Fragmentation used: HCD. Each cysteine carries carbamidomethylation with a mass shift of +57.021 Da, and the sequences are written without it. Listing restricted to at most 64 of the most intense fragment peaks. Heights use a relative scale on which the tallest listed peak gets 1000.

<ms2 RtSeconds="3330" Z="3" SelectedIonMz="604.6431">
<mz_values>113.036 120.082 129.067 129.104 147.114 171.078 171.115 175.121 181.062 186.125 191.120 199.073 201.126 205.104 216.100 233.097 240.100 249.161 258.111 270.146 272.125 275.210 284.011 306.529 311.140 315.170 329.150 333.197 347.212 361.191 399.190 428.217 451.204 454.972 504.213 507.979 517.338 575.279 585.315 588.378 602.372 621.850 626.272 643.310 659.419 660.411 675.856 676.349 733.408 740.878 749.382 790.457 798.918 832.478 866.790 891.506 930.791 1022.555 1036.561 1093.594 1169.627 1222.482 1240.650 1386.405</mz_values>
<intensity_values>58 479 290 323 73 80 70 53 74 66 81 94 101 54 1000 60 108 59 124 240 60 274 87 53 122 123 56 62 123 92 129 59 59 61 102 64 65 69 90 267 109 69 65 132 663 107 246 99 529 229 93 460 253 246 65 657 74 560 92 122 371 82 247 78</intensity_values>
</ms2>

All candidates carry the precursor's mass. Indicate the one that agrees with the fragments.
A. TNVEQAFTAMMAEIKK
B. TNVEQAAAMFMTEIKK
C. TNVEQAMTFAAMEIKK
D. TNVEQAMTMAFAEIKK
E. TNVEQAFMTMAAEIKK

E fits best. b and y ion matches: 13 for A, 11 for B, 12 for C, 12 for D and 16 for E.

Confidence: 99%
Marked peaks:
* 147.11 = y1
* 275.21 = y2
* 517.34 = y4
* 588.38 = y5
* 659.42 = y6
* 790.46 = y7
* 891.51 = y8
* 1022.56 = y9
* 1169.63 = y10
* 585.32 = y10²⁺
* 1240.65 = y11
* 749.38 = y13²⁺
* 798.92 = y14²⁺
* 216.10 = b2
* 315.17 = b3
* 643.31 = b6
* 129.10 = y1-H2O
* 675.86 = y12-H2O²⁺
* 676.35 = y12-NH3²⁺
* 740.88 = y13-NH3²⁺
* 199.07 = b2-NH3
* 205.10 = MT-CO internal
* 233.10 = MT internal
* 240.10 = EQ-H2O internal
* 258.11 = EQ internal
* 272.13 = AAE internal
* 311.14 = EQA-H2O internal
* 329.15 = EQA internal
* 428.22 = VEQA internal
* 451.20 = AFMT internal
* 120.08 = imm(F)